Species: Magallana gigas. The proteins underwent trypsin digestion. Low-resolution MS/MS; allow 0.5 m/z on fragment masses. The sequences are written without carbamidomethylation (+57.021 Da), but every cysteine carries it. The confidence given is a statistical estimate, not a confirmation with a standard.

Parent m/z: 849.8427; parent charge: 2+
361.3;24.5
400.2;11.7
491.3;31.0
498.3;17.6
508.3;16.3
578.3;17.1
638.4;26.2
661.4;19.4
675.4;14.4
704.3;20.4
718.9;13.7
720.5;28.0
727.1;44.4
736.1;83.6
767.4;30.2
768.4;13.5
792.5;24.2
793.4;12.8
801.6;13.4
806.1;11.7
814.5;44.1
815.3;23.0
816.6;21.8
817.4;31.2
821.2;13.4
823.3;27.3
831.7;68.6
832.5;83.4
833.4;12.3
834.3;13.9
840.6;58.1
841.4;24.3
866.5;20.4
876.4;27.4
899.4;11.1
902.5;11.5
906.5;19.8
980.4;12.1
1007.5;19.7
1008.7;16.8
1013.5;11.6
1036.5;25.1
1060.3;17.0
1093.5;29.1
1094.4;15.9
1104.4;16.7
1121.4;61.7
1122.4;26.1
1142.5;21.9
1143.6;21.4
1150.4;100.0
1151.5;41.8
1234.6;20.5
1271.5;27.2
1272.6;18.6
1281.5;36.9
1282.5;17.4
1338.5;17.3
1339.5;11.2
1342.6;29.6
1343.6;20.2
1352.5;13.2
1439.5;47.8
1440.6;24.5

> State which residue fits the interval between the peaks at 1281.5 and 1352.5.
The step is 71.0; alanine (A) has residue mass 71.0 and matches it.

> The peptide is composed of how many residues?
Residues: 15.

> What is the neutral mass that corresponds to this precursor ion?
Applying (m/z − 1.00728) × 2 yields 1697.671 Da.

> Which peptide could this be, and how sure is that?
CVSAMGGCGDDLDWR
Chance of being right: 0.90

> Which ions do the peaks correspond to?
1150.4 y10; 840.6 precursor-18^2+; 1439.5 y13; 1151.5 y10 iso1; 1281.5 y11; 1093.5 y9; 720.5 y13^2+; 876.4 y7; 823.3 b8; 1036.5 y8; 361.3 y2; 1440.6 y13 iso1; 704.3 y5; 1282.5 y11 iso1; 1338.5 b13; 578.3 a6; 1094.4 y9 iso1; 1352.5 y12; 400.2 b4-18; 1339.5 b13 iso1

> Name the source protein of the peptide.
Protein sleepless (A0A8W8N6L5), residues 56 to 70 (not unique: other genes encoding it, 3).

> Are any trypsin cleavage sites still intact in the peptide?
No missed sites.

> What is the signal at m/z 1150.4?
m/z 1150.4: y10, the last 10 residues (GGCGDDLDWR), charge 1+.

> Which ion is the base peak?
The peak at m/z 1150.4 comes from y10, that is, the last 10 residues (GGCGDDLDWR), charge 1+.